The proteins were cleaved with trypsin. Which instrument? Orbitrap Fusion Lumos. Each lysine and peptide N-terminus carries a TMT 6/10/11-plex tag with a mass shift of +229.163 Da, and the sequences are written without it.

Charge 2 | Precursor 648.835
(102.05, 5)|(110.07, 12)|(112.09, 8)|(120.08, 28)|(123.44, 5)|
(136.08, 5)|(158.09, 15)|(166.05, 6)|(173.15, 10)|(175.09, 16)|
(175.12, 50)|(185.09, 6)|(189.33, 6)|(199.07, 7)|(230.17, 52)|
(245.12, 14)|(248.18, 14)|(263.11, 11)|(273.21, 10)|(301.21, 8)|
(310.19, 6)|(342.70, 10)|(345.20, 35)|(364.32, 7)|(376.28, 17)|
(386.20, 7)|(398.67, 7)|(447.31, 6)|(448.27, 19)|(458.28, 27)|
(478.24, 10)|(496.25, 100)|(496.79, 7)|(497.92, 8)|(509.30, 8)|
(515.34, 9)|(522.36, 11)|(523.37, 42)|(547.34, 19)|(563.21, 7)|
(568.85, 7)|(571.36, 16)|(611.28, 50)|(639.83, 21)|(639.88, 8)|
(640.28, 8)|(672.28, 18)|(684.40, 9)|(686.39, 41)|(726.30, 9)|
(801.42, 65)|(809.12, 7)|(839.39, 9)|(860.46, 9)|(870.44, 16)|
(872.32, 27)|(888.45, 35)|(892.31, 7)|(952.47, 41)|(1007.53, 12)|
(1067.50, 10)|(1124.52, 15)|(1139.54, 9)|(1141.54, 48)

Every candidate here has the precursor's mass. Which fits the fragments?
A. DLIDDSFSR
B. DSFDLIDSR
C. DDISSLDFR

Answer: A, DLIDDSFSR.

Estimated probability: 0.99
Matched peaks: y(1) 175.12, y(4) 496.25, y(5) 611.28, y(6) 726.30, y(7) 839.39, y(8) 952.47, b(1) 345.20, b(2) 458.28, b(3) 571.36, b(4) 686.39, b(5) 801.42, b(6) 888.45, y(1)-17 158.09, y(2)-17 245.12, y(4)-18 478.24, b(6)-18 870.44, parent-18^2 639.83, immonium R-17 112.09, immonium F 120.08, intact tag 230.17